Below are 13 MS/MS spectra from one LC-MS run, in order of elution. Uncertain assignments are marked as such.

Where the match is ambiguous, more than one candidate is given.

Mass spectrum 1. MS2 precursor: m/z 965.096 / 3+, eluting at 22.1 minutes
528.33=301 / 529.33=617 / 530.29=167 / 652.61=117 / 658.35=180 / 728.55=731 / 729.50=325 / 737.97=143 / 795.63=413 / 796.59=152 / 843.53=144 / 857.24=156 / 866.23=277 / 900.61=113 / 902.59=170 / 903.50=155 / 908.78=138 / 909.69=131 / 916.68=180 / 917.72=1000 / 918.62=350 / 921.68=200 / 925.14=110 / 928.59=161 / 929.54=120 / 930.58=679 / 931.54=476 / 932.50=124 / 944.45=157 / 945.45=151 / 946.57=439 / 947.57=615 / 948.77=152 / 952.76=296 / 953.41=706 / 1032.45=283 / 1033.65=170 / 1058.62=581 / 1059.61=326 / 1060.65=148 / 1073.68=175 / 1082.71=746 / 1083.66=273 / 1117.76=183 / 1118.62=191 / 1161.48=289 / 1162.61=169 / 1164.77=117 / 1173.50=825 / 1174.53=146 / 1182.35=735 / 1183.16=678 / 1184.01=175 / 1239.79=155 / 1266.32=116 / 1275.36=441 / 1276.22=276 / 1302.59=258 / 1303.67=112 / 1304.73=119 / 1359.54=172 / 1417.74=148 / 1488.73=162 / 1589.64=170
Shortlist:
  RGRC(+57.02)GTGDAENAEIC(+57.02)AC(+57.02)AGEVEGPLSR selected as M+1 [20%]
  RGRC(+57.02)GTGDAEN(+0.98)AEIC(+57.02)AC(+57.02)AGEVEGPLSR [10%]
Deamidation and a 13C precursor both add about 1 Da.
Matched peaks (top candidate):
y5	529.33
y6	658.35
a10	1032.45
y23^2 or b22^2	1182.35
b26^2 or y26-H2O^2	1359.54

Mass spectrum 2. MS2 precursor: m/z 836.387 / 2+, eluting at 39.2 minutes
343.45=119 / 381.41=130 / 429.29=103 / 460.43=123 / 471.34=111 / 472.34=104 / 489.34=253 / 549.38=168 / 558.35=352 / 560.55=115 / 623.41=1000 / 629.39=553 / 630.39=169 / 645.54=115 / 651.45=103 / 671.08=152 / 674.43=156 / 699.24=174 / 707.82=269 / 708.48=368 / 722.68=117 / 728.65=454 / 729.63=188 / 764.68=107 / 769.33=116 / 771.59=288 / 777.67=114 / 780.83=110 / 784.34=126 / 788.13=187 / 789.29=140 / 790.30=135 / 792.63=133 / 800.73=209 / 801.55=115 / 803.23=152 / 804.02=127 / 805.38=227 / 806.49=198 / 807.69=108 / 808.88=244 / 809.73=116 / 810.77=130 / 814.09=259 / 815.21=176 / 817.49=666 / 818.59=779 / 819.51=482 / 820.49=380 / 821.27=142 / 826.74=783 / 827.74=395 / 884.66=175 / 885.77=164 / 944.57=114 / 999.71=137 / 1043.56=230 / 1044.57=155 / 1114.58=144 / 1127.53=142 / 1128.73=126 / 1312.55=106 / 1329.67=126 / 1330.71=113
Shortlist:
  AWGN(+0.98)N(+0.98)QDGVVASQPAR [55%]
  AWGNN(+0.98)Q(+0.98)DGVVASQPAR [30%]
  AWGN(+0.98)NQ(+0.98)DGVVASQPAR [10%]
The site of the modification is ambiguous.
Matched peaks (top candidate):
y3	343.45
y4	471.34
y5	558.35
y6	629.39
y6 isotope	630.39
y7	728.65
y7 isotope	729.63
y9	884.66
b9	944.57
y10	999.71
b10	1043.56
b10 isotope	1044.57
b11	1114.58
y11	1127.53
y11 isotope	1128.73
b13	1329.67
b13 isotope	1330.71

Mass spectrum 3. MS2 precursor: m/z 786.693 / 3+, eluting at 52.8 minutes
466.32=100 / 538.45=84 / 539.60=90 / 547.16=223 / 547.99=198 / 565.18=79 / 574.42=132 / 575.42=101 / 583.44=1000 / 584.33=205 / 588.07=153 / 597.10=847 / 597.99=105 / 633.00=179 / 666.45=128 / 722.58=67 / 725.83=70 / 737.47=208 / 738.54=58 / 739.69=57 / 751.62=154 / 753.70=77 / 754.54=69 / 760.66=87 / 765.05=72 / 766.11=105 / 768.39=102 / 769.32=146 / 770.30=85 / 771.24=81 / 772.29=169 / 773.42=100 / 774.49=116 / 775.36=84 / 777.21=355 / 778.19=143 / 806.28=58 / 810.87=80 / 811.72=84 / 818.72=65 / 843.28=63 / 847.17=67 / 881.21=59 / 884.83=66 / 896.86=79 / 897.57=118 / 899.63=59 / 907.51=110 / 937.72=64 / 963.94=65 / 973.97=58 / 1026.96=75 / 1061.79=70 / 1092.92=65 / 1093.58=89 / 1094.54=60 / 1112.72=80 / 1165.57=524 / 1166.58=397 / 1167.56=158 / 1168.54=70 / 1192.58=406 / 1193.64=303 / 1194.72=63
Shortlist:
  TPSNEHAAVWVPDSEATVC(+57.02)MR selected as M+1 [70%]
  TPSN(+0.98)EHAAVWVPDSEATVC(+57.02)MR [15%]
Deamidation and a 13C precursor both add about 1 Da.
Matched peaks (top candidate):
y3	466.32
b10-H2O^2	538.45
y10-H2O^2	574.42
y10^2	583.44
b11-H2O^2	588.07
b11^2	597.10
y11^2	633.00
y5	666.45
y6 or b7	737.47
b9	907.51
b10	1093.58
b10 isotope	1094.54
y10	1165.57
y10 isotope	1166.58
b11	1192.58
b11 isotope	1193.64

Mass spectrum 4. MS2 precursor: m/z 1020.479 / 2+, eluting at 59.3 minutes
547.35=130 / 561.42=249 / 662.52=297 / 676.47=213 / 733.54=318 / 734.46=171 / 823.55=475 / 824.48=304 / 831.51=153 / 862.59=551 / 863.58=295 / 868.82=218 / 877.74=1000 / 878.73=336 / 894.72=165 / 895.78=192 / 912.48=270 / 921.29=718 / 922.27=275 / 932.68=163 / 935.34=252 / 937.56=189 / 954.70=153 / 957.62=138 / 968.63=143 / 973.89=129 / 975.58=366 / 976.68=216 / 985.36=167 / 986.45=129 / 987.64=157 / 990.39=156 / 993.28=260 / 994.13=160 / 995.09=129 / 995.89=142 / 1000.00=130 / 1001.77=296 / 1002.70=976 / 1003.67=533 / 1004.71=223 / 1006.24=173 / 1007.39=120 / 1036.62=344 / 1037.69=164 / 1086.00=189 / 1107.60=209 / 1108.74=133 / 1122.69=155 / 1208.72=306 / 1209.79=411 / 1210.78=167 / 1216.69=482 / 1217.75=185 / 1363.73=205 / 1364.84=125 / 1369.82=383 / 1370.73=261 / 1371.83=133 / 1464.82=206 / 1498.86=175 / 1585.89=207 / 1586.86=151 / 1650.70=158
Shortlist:
  AVQLYQQTANVFENEER selected as M+1 [50%]
  AVQLYQQTAN(+0.98)VFENEER [25%]
  PTSPASEC(+57.02)SFIEATGDTLR selected as M+1 [5%]
Matched peaks (top candidate):
y4	547.35
y5	676.47
y6	823.55
y6 isotope	824.48
b7	831.51
b8	932.68
y15^2	935.34
y8	1036.62
y8 isotope	1037.69
y9	1107.60
y9 isotope	1108.74
y10	1208.72
b11	1216.69
b11 isotope	1217.75
b12	1363.73
b12 isotope	1364.84
y12	1464.82

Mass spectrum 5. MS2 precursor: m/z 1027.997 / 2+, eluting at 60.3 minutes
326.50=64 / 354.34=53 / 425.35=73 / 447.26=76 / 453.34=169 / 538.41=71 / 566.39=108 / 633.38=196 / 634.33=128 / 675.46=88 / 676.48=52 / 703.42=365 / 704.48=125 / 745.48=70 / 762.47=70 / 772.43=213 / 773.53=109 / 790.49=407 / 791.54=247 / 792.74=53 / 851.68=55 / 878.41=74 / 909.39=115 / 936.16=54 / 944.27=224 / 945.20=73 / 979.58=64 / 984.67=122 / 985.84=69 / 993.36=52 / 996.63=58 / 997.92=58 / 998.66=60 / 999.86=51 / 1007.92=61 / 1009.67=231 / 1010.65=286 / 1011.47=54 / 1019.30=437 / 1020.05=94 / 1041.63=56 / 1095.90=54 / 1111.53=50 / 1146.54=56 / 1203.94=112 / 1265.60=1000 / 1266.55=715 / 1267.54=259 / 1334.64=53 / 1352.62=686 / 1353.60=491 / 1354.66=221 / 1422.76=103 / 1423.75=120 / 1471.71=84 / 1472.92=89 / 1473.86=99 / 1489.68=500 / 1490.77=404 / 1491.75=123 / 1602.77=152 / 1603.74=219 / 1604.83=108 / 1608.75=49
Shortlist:
  PAGGAVLHSPGAMFEWGSQR [99%]
Matched peaks:
b5	354.34
a6	425.35
y4	447.26
b6	453.34
a7	538.41
b7	566.39
y5	633.38
a8	675.46
b8	703.42
b8 isotope	704.48
b9-H2O	772.43
b9-H2O isotope	773.53
b9	790.49
b9 isotope	791.54
y15^2	851.68
y7	909.39
y18^2	944.27
y19^2	979.58
p-H2O^2	1019.30
y9	1111.53
b13	1146.54
y11	1265.60
y11 isotope	1266.55
y12-H2O	1334.64
y12	1352.62
y12 isotope	1353.60
b15	1422.76
y13-H2O	1471.71
y13	1489.68
y13 isotope	1490.77
y14	1602.77
b16	1608.75

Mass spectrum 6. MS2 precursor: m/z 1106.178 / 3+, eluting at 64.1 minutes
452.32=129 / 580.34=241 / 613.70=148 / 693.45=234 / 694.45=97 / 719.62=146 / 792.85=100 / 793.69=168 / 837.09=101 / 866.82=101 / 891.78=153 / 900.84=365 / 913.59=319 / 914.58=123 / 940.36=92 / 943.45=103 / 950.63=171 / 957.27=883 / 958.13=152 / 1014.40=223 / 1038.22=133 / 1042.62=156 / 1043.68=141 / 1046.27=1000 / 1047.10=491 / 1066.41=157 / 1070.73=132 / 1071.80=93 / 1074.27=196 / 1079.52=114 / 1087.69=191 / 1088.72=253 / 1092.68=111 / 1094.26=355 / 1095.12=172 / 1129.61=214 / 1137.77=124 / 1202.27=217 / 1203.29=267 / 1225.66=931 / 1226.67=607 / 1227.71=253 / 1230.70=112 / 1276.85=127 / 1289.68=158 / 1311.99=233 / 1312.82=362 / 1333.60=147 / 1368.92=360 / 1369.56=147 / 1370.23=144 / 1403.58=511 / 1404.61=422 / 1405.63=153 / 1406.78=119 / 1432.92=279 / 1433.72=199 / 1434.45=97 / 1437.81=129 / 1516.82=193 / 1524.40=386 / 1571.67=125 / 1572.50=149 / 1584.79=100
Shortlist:
  LRPHFLSVC(+57.02)DPDFSQ(+0.98)INC(+57.02)SEGYIQNYR [65%]
  LRPHFLSVC(+57.02)DPDFSQIN(+0.98)C(+57.02)SEGYIQNYR [15%]
The site of the modification is ambiguous.
Matched peaks (top candidate):
y3	452.32
y4	580.34
y5	693.45
y5 isotope	694.45
b12^2	719.62
b13^2	792.85
y14^2	866.82
b15^2	900.84
y7	913.59
y7 isotope	914.58
y15^2	940.36
b8	950.63
b16^2	957.27
b17^2	1014.40
y8	1042.62
y17^2	1046.27
b9-H2O	1092.68
y9	1129.61
b10	1225.66
b10 isotope	1226.67
y10	1289.68
b22^2	1312.82
y22^2	1333.60
b23^2	1368.92
y11	1403.58
y11 isotope	1404.61
b12	1437.81
y12	1516.82
y25^2	1524.40
b26^2	1571.67
b13	1584.79

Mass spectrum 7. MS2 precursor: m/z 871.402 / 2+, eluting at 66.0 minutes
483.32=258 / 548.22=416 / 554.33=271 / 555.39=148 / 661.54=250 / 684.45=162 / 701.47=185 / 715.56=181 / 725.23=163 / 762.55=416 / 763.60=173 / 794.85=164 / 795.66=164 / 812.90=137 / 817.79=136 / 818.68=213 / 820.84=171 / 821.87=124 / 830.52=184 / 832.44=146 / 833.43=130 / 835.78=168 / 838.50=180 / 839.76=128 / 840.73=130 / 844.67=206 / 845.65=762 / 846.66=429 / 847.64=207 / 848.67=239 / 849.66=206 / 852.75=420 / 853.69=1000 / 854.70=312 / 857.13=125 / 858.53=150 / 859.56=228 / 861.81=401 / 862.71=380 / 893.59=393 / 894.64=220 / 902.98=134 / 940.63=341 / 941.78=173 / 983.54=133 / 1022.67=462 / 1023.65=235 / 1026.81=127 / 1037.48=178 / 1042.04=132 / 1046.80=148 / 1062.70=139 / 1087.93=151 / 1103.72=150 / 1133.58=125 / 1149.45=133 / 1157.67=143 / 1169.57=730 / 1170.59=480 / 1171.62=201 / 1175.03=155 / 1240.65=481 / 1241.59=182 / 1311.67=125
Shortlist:
  ESVNAAFEMTLTEGNK selected as M+1 [80%]
  ESVN(+0.98)AAFEMTLTEGNK [10%]
Deamidation and a 13C precursor both add about 1 Da.
Matched peaks (top candidate):
b5-H2O	483.32
y5	548.22
b6-H2O	554.33
y6	661.54
b7-H2O	701.47
y7	762.55
y7 isotope	763.60
b8-H2O	830.52
b8	848.67
p-H2O^2	861.81
y8	893.59
y8 isotope	894.64
y9	1022.67
y9 isotope	1023.65
y10	1169.57
y10 isotope	1170.59
y11	1240.65
y11 isotope	1241.59
y12	1311.67

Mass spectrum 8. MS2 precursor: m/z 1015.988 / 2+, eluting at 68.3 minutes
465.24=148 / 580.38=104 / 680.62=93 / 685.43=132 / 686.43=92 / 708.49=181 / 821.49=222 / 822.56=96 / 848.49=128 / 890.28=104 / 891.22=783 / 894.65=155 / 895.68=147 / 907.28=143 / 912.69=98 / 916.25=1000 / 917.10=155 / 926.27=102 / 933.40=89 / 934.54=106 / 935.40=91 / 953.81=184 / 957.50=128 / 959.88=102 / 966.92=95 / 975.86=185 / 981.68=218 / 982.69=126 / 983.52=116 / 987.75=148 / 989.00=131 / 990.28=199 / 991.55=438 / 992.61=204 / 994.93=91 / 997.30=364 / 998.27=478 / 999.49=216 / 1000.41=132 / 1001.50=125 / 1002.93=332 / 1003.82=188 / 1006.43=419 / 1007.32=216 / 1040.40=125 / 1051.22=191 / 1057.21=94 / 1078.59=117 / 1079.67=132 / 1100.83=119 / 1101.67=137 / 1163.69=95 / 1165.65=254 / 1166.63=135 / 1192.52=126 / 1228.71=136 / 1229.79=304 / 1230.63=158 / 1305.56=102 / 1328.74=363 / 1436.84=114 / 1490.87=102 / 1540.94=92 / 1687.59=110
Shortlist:
  SLPEYLYSSGLLQDC(+71.04)GSK [70%]
Matched peaks:
y4	465.24
y5	580.38
b6-H2O	685.43
y6	708.49
y7	821.49
y7 isotope	822.56
b7-H2O	848.49
y16^2	916.25
y8	934.54
y9	991.55
y9 isotope	992.61
y10	1078.59
b10-H2O	1079.67
y11	1165.65
y11 isotope	1166.63
y12	1328.74

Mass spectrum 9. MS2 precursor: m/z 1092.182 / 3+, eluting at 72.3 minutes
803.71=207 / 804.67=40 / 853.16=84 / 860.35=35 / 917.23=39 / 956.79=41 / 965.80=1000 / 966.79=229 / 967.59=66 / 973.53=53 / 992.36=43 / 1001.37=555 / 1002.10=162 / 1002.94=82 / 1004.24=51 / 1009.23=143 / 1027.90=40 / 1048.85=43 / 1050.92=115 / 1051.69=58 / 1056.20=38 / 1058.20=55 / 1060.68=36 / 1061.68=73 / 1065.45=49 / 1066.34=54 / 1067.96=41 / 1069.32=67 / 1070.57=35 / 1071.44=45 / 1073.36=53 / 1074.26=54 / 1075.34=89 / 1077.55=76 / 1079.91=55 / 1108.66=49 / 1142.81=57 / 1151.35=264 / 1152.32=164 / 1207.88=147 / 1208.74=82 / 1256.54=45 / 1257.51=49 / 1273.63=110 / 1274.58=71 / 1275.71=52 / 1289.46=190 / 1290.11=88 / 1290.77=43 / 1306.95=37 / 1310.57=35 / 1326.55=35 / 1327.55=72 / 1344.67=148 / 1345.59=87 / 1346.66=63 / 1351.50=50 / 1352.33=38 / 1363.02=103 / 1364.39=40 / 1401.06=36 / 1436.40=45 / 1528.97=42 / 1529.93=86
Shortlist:
  AM(+15.99)DDTFYLSNVAPQVPHLNQN(+0.98)AWNNLER [25%]
  AM(+15.99)DDTFYLSNVAPQVPHLNQNAWN(+0.98)NLER [20%]
  AM(+15.99)DDTFYLSNVAPQVPHLNQNAWNN(+0.98)LER [20%]
  AM(+15.99)DDTFYLSNVAPQVPHLN(+0.98)QNAWNNLER [10%]
The site of the modification is ambiguous.
Matched peaks (top candidate):
b7	860.35
y16^2	965.80
b8	973.53
y17^2	1001.37
y18^2	1050.92
y20^2	1151.35
y21^2	1207.88
b11-NH3	1256.54
b11	1273.63
b11 isotope	1274.58
y22^2	1289.46
b12-H2O	1326.55
b12-NH3	1327.55
b12	1344.67
b12 isotope	1345.59
y23^2	1363.02
y26^2	1528.97

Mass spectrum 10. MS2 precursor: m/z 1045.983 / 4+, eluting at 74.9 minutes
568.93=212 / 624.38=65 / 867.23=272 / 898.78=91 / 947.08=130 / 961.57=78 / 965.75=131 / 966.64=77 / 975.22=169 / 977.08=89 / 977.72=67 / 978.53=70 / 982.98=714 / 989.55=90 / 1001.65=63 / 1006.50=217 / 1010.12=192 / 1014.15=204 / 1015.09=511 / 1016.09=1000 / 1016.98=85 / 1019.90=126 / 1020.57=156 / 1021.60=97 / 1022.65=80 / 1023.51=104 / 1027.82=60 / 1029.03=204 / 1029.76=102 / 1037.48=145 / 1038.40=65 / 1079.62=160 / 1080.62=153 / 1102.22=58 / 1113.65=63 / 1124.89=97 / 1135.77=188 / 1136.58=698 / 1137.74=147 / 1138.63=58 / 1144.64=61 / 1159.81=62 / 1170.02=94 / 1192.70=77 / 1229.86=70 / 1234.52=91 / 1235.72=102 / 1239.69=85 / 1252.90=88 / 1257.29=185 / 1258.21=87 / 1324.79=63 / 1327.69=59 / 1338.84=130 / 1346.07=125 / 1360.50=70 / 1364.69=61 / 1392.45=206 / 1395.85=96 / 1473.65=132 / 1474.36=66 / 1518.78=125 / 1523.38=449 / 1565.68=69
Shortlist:
  SQGHGFITPEN(+0.98)GSEDIFVHVSDIEGEYVPVEGDEVTYK [75%]
  SQ(+0.98)GHGFITPENGSEDIFVHVSDIEGEYVPVEGDEVTYK [10%]
The site of the modification is ambiguous.
Matched peaks (top candidate):
y10^2	568.93
b27^3	982.98
y18^2	1015.09
b28^3	1016.09
b19^2	1027.82
b10-NH3 or y28-H2O^3	1037.48
y10	1136.58
y10 isotope	1137.74
b23^2	1234.52
y11	1235.72
b25^2	1327.69
b26^2	1392.45
b27^2	1473.65
b28^2	1523.38

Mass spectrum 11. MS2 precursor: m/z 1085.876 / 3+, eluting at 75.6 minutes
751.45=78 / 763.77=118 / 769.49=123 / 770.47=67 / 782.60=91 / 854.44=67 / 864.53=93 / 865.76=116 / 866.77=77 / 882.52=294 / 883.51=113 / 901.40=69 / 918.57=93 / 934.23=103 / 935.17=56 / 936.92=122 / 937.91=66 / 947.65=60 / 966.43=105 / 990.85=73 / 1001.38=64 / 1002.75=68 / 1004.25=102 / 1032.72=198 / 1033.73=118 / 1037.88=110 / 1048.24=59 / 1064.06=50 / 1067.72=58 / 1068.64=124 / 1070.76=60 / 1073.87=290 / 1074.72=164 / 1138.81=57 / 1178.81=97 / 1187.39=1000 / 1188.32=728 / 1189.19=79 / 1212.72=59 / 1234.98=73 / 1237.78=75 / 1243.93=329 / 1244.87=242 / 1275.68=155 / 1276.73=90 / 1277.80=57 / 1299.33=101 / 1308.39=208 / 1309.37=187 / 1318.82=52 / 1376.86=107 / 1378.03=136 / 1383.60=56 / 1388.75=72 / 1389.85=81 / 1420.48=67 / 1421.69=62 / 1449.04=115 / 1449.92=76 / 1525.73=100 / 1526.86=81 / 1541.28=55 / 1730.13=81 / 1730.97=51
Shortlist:
  SGTIGSHELPGAFEAAGFHLN(+0.98)EHLYSMIIR [65%]
Matched peaks:
b8-H2O	751.45
b16^2	763.77
b8	769.49
b8 isotope	770.47
y6	782.60
b9-H2O	864.53
b18^2	865.76
b9	882.52
b9 isotope	883.51
y24^3	918.57
b19^2	934.23
y16^2	936.92
b20^2	990.85
y8	1032.72
y8 isotope	1033.73
b21^2	1048.24
y21-H2O^2	1178.81
y21^2	1187.39
y22^2	1243.93
b14	1383.60
y11	1389.85
b16	1525.73
b29^2	1541.28

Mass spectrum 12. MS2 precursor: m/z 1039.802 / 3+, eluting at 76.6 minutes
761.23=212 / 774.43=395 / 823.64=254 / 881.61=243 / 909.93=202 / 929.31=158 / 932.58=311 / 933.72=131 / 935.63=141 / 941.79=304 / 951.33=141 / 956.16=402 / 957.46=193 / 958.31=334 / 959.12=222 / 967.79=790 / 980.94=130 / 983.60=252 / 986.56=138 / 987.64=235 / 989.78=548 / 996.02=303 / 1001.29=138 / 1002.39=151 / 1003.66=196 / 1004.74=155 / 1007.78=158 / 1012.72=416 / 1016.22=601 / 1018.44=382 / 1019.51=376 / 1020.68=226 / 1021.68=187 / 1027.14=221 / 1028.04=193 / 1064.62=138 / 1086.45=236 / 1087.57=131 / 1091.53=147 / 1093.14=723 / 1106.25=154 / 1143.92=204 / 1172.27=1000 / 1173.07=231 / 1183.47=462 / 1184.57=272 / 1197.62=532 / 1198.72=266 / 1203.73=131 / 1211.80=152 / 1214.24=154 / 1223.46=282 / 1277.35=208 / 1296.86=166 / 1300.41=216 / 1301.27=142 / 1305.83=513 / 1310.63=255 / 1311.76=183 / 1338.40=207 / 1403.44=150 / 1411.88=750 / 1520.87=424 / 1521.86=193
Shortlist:
  FDPFGPIGTSPSGPN(+0.98)PDHLPPPGYDDM(+15.99)YL [50%]
  FDPFGPIGTSPSGPNPDHLPPPGYDDM(+15.99)YL selected as M+1 [35%]
Deamidation and a 13C precursor both add about 1 Da.
Matched peaks (top candidate):
b7	774.43
y14^2	823.64
y16^2	929.31
b9	932.58
b9 isotope	933.72
y17^2	958.31
b19^2	967.79
y9	1086.45
y9 isotope	1087.57
y21^2	1143.92
y10	1183.47
y10 isotope	1184.57
b12	1203.73

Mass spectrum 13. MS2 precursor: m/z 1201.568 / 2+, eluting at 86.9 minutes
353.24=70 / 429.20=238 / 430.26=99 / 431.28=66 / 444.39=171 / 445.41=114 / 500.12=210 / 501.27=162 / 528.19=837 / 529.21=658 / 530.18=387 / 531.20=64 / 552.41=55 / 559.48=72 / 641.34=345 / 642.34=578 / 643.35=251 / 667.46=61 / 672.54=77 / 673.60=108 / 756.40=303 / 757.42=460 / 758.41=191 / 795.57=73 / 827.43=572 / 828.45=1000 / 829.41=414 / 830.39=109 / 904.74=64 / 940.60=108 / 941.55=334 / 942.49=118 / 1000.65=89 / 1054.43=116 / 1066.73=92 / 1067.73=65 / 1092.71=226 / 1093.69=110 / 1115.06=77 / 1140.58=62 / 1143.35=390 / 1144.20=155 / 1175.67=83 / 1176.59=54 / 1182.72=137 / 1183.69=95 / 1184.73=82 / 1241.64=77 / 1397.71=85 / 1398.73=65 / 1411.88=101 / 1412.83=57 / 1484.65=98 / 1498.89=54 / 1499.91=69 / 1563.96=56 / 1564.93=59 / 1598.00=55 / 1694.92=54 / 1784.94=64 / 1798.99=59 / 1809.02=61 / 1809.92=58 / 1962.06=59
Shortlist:
  DGSGYIDEN(+0.98)ELDALLKDLYEK selected as M+1 [60%]
Matched peaks:
y4	552.41
y5	667.46
y6	795.57
y9	1092.71
y9 isotope	1093.69
y19^2	1115.06
y20^2	1143.35
y13	1564.93
y15	1809.02
y15 isotope	1809.92

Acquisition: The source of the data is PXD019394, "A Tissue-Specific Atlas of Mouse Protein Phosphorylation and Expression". Sample organism: Mus musculus. The sample: run type: fraction series; material: brain; extract: whole proteome, in-gel tryptic digest; fraction: 10. Cleavage enzyme: trypsin. Note that the data were acquired on LTQ Orbitrap with CID fragmentation. Fragments were measured at unit resolution, so match them within 0.5 m/z.